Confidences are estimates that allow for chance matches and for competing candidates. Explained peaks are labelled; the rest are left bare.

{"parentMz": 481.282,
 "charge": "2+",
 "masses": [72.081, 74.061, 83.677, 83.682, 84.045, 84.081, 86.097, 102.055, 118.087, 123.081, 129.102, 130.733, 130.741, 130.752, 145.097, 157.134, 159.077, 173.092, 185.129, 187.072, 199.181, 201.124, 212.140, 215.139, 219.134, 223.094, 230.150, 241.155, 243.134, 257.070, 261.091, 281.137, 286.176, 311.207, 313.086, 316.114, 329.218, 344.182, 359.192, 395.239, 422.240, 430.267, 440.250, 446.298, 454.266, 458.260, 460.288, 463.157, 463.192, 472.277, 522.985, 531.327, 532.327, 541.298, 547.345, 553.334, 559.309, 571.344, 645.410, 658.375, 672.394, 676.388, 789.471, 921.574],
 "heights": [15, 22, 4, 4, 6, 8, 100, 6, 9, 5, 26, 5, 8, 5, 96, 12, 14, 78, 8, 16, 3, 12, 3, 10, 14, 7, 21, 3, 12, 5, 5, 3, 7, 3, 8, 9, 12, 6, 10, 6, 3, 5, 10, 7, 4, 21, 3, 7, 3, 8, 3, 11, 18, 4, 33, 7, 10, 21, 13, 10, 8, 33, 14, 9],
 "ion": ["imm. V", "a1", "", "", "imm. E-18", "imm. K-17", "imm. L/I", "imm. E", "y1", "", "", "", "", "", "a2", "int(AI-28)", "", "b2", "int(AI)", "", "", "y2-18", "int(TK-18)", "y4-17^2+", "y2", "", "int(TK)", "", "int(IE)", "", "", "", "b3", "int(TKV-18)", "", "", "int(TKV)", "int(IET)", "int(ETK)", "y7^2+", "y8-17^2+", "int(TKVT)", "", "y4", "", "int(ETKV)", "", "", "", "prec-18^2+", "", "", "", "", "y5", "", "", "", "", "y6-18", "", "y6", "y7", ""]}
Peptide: TAIETKVTV [secure]
Formula: C42H76N10O15 | Calculated monoisotopic mass: 960.5492 Da | Intensity explained: 70% | Bond coverage: 6 of 8 | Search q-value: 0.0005 | Neutral mass: 960.549 Da

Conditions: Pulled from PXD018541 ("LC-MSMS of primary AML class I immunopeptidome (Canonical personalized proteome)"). Sample origin: Homo sapiens. Enzyme: none (no digestion step). Acquisition instrument: Q Exactive HF.